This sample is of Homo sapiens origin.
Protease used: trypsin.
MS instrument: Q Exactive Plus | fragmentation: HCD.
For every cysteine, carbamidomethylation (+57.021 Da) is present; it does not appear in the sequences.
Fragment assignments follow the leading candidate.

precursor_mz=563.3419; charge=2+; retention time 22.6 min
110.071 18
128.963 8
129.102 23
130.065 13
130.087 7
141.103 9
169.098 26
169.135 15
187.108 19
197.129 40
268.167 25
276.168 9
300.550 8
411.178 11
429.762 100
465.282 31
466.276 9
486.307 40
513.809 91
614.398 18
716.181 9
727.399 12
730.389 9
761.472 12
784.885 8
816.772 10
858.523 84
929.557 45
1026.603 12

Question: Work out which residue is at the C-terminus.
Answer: That is arginine (R).

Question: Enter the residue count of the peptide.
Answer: Number of residues: 10.

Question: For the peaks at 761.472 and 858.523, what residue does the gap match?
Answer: Gap of 97.051 observed, consistent with residue mass 97.053 for proline (P).

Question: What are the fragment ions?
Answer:
429.762  y7^2
513.809  y9^2
858.523  y7
929.557  y8
486.307  y4
197.129  b2
465.282  y8^2
169.098  int. PA
268.167  b3
614.398  y5
169.135  a2
761.472  y6
1026.603  y9
141.103  int. PA-CO
276.168  y2

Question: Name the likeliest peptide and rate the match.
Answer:
* VPAPFKPITR	firm, 99%